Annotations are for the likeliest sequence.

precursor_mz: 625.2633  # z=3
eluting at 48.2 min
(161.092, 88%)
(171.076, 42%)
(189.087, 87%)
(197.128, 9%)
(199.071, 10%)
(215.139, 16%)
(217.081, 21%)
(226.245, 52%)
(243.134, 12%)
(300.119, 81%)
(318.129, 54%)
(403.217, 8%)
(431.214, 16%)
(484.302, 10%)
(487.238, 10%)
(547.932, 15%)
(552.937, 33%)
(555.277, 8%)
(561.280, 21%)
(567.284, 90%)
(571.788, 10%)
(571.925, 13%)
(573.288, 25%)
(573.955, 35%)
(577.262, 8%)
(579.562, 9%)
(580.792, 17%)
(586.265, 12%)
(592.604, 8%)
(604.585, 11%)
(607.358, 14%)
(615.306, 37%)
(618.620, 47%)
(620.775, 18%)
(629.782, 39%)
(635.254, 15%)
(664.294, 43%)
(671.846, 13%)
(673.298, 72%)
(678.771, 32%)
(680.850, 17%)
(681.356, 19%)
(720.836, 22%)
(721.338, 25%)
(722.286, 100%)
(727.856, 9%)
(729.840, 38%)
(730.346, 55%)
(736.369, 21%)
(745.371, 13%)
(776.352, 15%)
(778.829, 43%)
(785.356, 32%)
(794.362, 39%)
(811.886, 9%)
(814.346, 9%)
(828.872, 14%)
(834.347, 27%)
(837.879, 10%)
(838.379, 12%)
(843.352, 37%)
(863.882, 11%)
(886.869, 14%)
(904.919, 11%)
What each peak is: a2 (161.09) | b2-18 (171.08) | b2 (189.09) | SE-18 internal (199.07) | EL-28 internal (215.14) | SE internal (217.08) | EL internal (243.13) | b3-18 (300.12) | b3 (318.13) | a4 (403.22) | b4 (431.21) | y10-98^2 (586.27) | prec-98^3 (592.60) | y11-98^2 (629.78) | y10^2 (635.25) | y12-98^2 (673.30) | y11^2 (678.77) | y12^2 (722.29) | y13-98^2 (729.84) | y13-98^2 13C (730.35) | y13^2 (778.83) | y6-17 (794.36) | y14-18^2 (834.35) | y15-98^2 (837.88) | y15-98^2 13C (838.38) | y14^2 (843.35) | y15^2 (886.87)
Leading candidate: TSELSSGS(ph)SFRNS(ph)NLK, uncertain; or TSELSSGSS(ph)FRNS(ph)NLK, outside chance; or TSELSSGS(ph)S(ph)FRNSNLK, outside chance
Precursor neutral mass: 1872.768 Da

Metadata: Source organism: Arabidopsis thaliana. Sample details: strain: Col-0; genotype: wild type; material: root; treatment: abscisic acid (ABA); dose: 50 µM; time: 0 min; extract: phosphopeptide enrichment (HAMMOC). The protein sample was treated with trypsin for digestion. Which instrument and fragmentation? Q Exactive and HCD.